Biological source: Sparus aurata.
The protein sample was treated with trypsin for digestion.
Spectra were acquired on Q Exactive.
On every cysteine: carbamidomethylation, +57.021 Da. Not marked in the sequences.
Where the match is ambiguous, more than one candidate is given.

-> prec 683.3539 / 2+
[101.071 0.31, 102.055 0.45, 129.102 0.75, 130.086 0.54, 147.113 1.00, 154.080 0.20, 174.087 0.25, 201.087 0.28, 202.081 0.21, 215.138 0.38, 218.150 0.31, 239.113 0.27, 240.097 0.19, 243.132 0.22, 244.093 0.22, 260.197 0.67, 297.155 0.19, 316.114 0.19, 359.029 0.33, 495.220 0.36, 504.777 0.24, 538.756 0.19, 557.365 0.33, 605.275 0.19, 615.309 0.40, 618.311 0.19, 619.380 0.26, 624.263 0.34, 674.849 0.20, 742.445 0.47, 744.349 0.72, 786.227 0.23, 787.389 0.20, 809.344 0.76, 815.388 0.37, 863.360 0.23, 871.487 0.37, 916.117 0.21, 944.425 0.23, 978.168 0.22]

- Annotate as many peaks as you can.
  {"y1": 147.11, "y2": 260.20, "y5": 557.37, "y7": 742.45, "y8": 871.49, "y9++": 504.78, "b2": 243.13, "b4": 495.22, "b5": 624.26, "b7": 809.34, "y1-H2O": 129.10, "y1-NH3": 130.09, "a2": 215.14, "immonium Q": 101.07, "immonium E": 102.06}

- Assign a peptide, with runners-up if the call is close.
  LEDHEGQPTVLK - 99%

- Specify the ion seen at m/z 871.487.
  The signal at m/z 871.487 is annotated y8: the last 8 residues (EGQPTVLK), charge 1+.